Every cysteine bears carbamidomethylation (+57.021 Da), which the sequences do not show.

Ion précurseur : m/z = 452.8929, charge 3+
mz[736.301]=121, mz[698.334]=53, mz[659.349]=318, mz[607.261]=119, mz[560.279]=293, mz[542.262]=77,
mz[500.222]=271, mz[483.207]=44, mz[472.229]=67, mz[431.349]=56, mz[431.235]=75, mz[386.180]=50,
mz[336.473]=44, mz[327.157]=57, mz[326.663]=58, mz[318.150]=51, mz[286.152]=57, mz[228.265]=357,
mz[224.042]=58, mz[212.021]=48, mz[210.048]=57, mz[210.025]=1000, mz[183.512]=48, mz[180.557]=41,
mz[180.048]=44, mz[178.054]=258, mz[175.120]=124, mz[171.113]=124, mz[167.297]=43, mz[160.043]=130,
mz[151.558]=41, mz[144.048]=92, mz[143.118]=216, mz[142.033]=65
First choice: DNRNPTVEQQR (99%)
Calculated mass: 1355.6542 Da | Matched intensity: 29%
What each peak is: [(175.120, "y1"), (286.152, "y2-NH3"), (386.180, "b3"), (431.235, "y3"), (472.229, "a4"), (500.222, "b4"), (542.262, "y4-H2O"), (560.279, "y4"), (659.349, "y5")]

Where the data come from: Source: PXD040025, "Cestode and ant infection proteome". The sample under study is from Temnothorax nylanderi. The enzyme used for digestion was trypsin. Note that the data were acquired on Q Exactive HF with HCD fragmentation.